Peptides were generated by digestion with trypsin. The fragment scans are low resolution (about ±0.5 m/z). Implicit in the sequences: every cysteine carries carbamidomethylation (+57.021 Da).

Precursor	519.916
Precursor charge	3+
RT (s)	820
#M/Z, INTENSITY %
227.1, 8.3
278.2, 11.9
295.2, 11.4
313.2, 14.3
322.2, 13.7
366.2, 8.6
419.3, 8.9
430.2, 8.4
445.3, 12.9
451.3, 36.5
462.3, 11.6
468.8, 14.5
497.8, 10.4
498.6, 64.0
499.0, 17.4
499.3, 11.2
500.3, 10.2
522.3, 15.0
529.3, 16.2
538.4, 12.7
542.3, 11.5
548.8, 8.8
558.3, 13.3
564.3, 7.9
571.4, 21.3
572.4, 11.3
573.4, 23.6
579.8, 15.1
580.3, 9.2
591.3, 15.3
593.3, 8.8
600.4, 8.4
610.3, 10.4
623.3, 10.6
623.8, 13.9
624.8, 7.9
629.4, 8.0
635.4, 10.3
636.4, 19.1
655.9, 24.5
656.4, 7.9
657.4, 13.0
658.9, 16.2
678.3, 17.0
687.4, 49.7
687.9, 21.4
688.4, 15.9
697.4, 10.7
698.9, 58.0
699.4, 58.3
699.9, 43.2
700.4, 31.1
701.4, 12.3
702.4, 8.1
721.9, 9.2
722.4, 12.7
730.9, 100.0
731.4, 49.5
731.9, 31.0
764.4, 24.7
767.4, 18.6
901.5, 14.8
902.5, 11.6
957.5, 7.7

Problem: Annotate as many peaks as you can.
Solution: b(4)+ = 313.2; y(2)+ = 322.2; y(3)+ or y(7)++ = 451.3; b(10)++ = 462.3; b(11)++ = 497.8; y(9)++ = 529.3; b(7)+ = 558.3; y(4)+ = 564.3; y(10)++ = 579.8; y(11)++ = 623.3; a(8)+ = 629.4; y(5)+ = 635.4; b(8)+ = 657.4; y(12)++ = 658.9; y(13)++ = 687.4; y(14)++ = 730.9; y(6)+ = 764.4; y(7)+ = 901.5

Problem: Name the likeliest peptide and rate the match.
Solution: PSGASTGVHEALEM(ox)R
Confidence: near certain, 99%
Next best: nothing close

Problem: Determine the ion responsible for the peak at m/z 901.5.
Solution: Identity of m/z 901.5: y(7)+ - the last 7 residues (HEALEMR), charge 1+.

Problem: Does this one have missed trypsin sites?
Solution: Count: 0.

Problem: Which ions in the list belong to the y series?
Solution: y2, y4, y5, y6, y7, y9, y10, y11, y12, y13 and y14.